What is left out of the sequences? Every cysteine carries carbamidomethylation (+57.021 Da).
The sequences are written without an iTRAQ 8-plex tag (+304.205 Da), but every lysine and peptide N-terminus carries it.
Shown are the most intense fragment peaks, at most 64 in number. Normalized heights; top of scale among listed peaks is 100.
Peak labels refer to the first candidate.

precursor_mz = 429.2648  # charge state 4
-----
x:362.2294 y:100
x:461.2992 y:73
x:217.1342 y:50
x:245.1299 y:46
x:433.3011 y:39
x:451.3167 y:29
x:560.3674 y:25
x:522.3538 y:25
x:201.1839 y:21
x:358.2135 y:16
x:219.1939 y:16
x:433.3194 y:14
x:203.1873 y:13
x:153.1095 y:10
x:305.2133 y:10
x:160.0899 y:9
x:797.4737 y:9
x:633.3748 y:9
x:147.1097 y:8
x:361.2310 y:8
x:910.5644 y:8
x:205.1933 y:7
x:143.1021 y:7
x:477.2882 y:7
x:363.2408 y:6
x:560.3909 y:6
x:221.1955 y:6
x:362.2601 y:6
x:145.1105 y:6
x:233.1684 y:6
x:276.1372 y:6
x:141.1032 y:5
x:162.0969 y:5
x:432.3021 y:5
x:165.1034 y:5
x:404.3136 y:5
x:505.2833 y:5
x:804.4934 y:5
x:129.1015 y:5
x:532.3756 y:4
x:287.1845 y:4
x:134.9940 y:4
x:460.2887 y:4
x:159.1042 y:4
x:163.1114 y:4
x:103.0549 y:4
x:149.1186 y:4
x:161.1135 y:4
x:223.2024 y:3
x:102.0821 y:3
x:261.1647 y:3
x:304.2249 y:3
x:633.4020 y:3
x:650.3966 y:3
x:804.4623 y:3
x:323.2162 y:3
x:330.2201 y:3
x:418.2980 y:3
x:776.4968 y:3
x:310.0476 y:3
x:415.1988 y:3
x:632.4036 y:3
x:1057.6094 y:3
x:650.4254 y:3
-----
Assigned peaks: internal PF-CO at 217.1342 | internal PF at 245.1299 | cleaved tag at 305.2133 | internal PFI at 358.2135 | b1 at 362.2294 | a2 at 433.3011 | y1 at 451.3167 | b2 at 461.2992 | internal PFIF at 505.2833 | y2 at 522.3538 | a3 at 532.3756 | b3 at 560.3674 | y3-H2O at 632.4036 | y3-NH3 at 633.3748 | y3 at 650.4254 | a5 at 776.4968 | y4 at 797.4737 | b5 at 804.4934 | y5 at 910.5644
Putative IDs:
- GVVPFIFQAK - very high
Modifications: only the fixed ones | Formula: C69[13C]14H132N18[15N]2O18 | Monoisotopic mass: 1713.0439 Da | Error: -8.0 ppm | Matched intensity: 63% | Bonds covered: 8 of 9 | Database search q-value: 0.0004 | Protein match: Collagen alpha-3(VI) chain (Col6a3, E9PWQ3) | Protein's organism: Mus musculus | Observed mass: 1713.030 Da | Residues the ladder does not order: P4-F5

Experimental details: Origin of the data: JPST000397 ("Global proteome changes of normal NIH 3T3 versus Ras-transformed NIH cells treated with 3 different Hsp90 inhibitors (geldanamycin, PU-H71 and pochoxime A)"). Organism of origin: Mus musculus. The sample: material: cultured fibroblast cells; time: 24 h treatment; medium: DMEM with 10% fetal bovine serum; mixed in run: normal NIH-3T3 and Ras-transformed NIH-3T3 cells treated with vehicle (DMSO), geldanamycin, PU-H71 or pochoxime A. The proteins underwent trypsin digestion. The experiment used TripleTOF 5600 as its mass spectrometer.